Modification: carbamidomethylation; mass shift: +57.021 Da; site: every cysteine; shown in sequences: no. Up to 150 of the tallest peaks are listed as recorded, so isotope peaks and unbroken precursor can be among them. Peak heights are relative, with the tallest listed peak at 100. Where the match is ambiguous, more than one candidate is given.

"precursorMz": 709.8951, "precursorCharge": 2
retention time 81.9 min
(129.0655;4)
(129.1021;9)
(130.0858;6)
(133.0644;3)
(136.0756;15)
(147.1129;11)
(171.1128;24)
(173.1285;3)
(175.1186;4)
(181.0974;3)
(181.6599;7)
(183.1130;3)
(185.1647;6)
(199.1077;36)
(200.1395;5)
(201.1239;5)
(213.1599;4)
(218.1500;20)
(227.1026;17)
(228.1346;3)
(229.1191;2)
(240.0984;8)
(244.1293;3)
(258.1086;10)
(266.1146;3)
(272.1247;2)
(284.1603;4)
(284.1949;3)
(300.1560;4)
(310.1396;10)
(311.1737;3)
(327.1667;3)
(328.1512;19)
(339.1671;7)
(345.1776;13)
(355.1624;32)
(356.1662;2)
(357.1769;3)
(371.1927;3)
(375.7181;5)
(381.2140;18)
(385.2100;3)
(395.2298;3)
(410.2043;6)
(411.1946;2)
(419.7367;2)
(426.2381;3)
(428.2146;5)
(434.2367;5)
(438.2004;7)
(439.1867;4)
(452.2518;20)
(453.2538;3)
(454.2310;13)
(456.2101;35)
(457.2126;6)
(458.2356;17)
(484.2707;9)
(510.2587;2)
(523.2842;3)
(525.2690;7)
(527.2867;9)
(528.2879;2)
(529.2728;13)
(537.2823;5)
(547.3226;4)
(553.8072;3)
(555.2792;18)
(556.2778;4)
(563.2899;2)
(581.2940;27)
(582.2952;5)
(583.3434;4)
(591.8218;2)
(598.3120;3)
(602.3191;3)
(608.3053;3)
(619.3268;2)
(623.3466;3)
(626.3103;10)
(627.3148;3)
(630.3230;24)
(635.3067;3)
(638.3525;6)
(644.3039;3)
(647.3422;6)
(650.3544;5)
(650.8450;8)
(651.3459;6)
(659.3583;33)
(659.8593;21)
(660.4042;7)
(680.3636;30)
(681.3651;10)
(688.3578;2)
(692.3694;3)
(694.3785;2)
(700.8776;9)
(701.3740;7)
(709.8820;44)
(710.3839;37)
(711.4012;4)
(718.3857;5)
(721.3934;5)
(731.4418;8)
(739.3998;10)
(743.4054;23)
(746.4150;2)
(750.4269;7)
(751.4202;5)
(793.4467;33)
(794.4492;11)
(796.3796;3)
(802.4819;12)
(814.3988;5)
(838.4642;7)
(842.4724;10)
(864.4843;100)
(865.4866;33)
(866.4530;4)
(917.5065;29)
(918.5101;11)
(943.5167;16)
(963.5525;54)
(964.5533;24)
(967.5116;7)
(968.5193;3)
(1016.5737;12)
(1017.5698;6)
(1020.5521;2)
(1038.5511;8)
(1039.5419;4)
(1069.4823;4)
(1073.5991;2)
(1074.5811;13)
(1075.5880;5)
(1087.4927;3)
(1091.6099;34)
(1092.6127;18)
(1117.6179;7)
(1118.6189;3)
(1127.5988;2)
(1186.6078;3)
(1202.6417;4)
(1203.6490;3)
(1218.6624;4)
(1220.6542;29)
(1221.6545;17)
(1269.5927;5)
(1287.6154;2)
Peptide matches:
#1 LSTTVDAALLTSAR [90%]
Elemental formula: C60H107N17O22 | Monoisotopic mass: 1417.7777 Da | Intensity explained: 9% | Backbone bonds with an ion: 10 of 13 | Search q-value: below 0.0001 | Protein: Antitoxin MazE5 (mazE5, P9WJ89) | Organism: Mycobacterium tuberculosis | Neutral mass: 1417.776 Da
Marked peaks: a2 = 173.1285, y1 = 175.1186, b2-H2O = 183.1130, b2 = 201.1239, b3-H2O = 284.1603, b4-H2O = 385.2100, y4 = 434.2367, y5 = 547.3226, y6 = 660.4042, b7 = 688.3578, y7 = 731.4418, y8 = 802.4819, y9 = 917.5065, y9 13C = 918.5101, y10 = 1016.5737, y10 13C = 1017.5698, y11 = 1117.6179, y11 13C = 1118.6189, y12 = 1218.6624
Further peaks fit a co-eluting peptide: TPEQVALVEAYAK/2 at m/z 709.88, with y1 = 147.1129, b2 = 199.1077, y2 = 218.1500, b3 = 328.1512, y3 = 381.2140, y4 = 452.2518, b4 = 456.2101, b5 = 555.2792, y5 = 581.2940, y6 = 680.3636, b7 = 739.3998, y7 = 793.4467, b8 = 838.4642, y8 = 864.4843, y9 = 963.5525, b9 = 967.5116, b10 = 1038.5511, y10 = 1091.6099, y11 = 1220.6542

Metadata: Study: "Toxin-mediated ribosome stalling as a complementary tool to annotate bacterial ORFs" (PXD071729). Organism(s): Mycobacterium tuberculosis H37Rv. Proteolysis: trypsin. The experiment used Orbitrap Eclipse as its mass spectrometer.